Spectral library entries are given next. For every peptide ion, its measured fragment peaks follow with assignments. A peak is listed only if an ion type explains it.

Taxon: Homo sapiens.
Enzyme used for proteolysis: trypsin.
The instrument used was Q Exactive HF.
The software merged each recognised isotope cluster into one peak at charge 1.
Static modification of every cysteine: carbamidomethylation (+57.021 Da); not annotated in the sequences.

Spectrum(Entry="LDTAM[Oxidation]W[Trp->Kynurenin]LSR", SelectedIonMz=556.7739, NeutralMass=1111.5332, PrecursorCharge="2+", productMz=np.array([175.12, 201.12, 229.12, 262.15, 312.16, 330.17, 375.24, 383.19, 433.71, 548.28, 565.31, 648.35, 712.35, 719.38, 783.38, 820.43, 884.43, 935.46, 999.46]), int=np.array([55, 69, 95, 52, 21, 33, 24, 9, 10, 23, 60, 73, 93, 46, 79, 100, 81, 65, 51]), annotation=["y1", "a2", "b2", "y2", "b3-H2O", "b3", "y3", "b4-H2O", "y7-H2O²⁺", "y4-NH3", "y4", "y5-CH4SO", "y5", "y6-CH4SO", "y6", "y7-CH4SO", "y7", "y8-CH4SO", "y8"])
Posterior probability: 0.90